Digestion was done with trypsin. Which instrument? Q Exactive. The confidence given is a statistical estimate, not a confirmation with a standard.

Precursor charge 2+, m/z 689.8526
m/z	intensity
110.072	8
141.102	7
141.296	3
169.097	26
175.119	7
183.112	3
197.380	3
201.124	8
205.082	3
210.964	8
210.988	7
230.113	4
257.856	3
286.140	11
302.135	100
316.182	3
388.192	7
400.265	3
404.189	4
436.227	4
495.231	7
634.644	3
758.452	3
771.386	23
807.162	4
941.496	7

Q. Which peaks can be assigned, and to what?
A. 175.119 [y1], 436.227 [y3], 771.386 [y6], 941.496 [y8], 230.113 [b3], 495.231 [b6], 110.072 [immonium H]

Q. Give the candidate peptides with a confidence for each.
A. TAGAHGIPHTFNR
Conf.: 0.99

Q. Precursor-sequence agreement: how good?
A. Calculation gives m/z 689.8524, hence an error of +0.3 ppm.